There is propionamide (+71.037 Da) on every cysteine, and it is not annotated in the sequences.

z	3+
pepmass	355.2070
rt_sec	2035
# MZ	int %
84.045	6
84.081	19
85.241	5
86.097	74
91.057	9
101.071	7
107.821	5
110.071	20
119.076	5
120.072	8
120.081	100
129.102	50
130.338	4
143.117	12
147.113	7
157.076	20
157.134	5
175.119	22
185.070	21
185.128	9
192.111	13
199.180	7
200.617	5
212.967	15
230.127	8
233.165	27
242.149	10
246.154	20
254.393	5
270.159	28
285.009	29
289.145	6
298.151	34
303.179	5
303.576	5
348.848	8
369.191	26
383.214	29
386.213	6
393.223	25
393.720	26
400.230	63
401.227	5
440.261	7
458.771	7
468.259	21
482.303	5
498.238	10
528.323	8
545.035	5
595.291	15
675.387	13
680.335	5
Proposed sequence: FLQFKPGAR (confidence 99%)
Modified residues: none; Matched intensity: 45%; Backbone bonds with an ion: 7 of 8; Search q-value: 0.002; Source protein: Large ribosomal subunit protein mL46 (MRPL46, Q3SZ22); Stretches of unproven order: L2-Q3
Fragment annotation:
y1: 175.119
y2: 246.154
y3: 303.179
y4: 400.230
y4 2+: 200.617
y5: 528.323
y6: 675.387
y8 2+: 458.771
y7-NH3 2+: 393.720
a2: 233.165
internal-LQ: 242.149
Q-NH3 immonium: 84.045
K-NH3 immonium: 84.081
L/I immonium: 86.097
Q immonium: 101.071
F immonium: 120.081

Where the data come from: Organism of origin: Bos taurus. Sample details: strain: German Holstein; material: kidney cortex and medulla; medium: total mixed ration, 15% crude protein. Digestion enzyme: trypsin. Which instrument? Q Exactive HF.